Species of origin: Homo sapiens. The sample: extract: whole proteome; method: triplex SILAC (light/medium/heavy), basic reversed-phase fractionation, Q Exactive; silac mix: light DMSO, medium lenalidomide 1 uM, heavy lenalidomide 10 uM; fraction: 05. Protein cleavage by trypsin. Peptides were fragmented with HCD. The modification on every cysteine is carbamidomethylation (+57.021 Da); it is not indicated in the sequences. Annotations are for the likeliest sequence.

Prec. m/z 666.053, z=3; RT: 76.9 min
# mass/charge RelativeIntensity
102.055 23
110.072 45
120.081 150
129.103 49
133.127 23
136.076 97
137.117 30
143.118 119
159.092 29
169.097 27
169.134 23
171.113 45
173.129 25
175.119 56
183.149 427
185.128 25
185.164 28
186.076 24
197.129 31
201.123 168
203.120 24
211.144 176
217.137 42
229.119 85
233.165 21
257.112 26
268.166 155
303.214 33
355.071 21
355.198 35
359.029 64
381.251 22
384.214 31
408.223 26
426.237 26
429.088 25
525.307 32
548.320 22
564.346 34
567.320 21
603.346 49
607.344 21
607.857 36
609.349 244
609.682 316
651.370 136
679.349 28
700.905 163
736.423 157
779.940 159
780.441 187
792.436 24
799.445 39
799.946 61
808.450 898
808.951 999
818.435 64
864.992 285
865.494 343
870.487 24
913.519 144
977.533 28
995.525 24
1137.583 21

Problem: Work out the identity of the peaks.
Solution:
ion	m/z
imm(F)	120.081
a2	143.118
b2	171.113
y1	175.119
b3	268.166
internal-PLGS	355.198
b4	381.251
internal-PLGSA	426.237
b6	525.307
y11²⁺	607.857
y18³⁺	609.349
y18³⁺ 13C	609.682
y12²⁺	651.370
y13²⁺	700.905
y14²⁺	736.423
y15²⁺	779.940
y15²⁺ 13C	780.441
y16-H2O²⁺	799.445
y16-H2O²⁺ 13C	799.946
y16²⁺	808.450
y16²⁺ 13C	808.951
y17²⁺	864.992
y17²⁺ 13C	865.494
y18²⁺	913.519

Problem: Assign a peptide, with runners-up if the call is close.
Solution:
* GLPLGSAVSSPVLFSPVGRR, very strong